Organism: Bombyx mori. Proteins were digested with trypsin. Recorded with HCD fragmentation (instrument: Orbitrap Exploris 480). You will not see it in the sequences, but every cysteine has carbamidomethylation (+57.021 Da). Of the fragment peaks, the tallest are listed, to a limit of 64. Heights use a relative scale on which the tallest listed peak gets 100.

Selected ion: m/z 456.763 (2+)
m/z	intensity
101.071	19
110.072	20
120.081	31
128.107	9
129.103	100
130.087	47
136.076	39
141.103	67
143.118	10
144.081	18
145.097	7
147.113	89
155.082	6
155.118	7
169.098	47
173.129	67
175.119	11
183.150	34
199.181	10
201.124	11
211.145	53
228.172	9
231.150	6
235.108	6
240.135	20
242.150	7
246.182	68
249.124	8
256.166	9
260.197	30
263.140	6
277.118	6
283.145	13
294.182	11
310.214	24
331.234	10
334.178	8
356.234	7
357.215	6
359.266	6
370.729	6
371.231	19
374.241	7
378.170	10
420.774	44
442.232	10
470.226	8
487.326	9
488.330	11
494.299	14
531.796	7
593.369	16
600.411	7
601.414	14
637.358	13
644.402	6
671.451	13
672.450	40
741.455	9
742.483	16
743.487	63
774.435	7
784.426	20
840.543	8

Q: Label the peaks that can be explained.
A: 147.113 (y1+ +K) | 260.197 (y2+ +L) | 637.358 (y5+ +TFE) | 784.426 (y6+ +F) | 129.103 (y1-H2O+) | 130.087 (y1-NH3+) | 371.231 (y3-H2O+) | 120.081 (Imm-F)

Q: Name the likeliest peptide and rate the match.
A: KFTFELK, probability 99%
Apparently also in the isolation window: APAALLQVK (2+, m/z 455.79): 169.098 (b2+) | 240.135 (b3+) | 246.182 (y2+) | 374.241 (y3+) | 487.326 (y4+) | 600.411 (y5+) | 742.483 (y7+)